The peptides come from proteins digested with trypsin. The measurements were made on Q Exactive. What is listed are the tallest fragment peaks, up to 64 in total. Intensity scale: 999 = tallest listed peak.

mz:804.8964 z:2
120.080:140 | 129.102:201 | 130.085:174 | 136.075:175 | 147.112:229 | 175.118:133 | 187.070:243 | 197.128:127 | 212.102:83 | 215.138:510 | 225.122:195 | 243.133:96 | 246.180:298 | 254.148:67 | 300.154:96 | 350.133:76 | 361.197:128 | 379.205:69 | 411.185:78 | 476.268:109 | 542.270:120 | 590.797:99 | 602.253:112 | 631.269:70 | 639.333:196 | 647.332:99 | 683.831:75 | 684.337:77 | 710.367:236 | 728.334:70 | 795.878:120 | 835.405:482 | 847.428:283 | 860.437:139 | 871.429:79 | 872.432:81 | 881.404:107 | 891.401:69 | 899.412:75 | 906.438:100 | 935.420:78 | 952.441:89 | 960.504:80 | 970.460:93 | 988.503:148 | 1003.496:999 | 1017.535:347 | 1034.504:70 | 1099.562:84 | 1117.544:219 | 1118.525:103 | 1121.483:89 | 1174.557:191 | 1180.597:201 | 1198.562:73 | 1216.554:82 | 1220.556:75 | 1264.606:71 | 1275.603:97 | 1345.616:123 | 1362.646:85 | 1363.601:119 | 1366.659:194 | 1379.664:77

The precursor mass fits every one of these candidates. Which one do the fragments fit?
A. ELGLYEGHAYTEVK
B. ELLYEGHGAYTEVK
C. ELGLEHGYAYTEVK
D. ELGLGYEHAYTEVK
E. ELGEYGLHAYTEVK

E, sequence ELGEYGLHAYTEVK. Matched b and y fragment ions: 13 for A, 11 for B, 12 for C, 13 for D and 17 for E.

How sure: 0.99
Peak assignments: a2+ = 215.138; y9+ = 1017.535; y2+ = 246.180; y7+ = 847.428; int. GE = 187.070; y6+ = 710.367; y1+ = 147.112; y10+ = 1180.597; y1-H2O+ = 129.102; y5+ = 639.333; b2-H2O+ = 225.122; y12+ = 1366.659; imm. Y = 136.075; y1-NH3+ = 130.085; b12-H2O+ = 1345.616; parent-H2O++ = 795.878; b12+ = 1363.601; y4+ = 476.268; b8-H2O+ = 881.404; y10++ = 590.797; b2+ = 243.133; b3+ = 300.154; b9+ = 970.460; b9-H2O+ = 952.441; b11-H2O+ = 1216.554; a8+ isotope = 872.432; y8+ = 960.504; a8+ = 871.429; b4-H2O+ = 411.185; y12++ isotope = 684.337; int. GEY = 350.133; y12++ = 683.831; b8+ = 899.412; b6-H2O+ = 631.269; int. GLHA = 379.205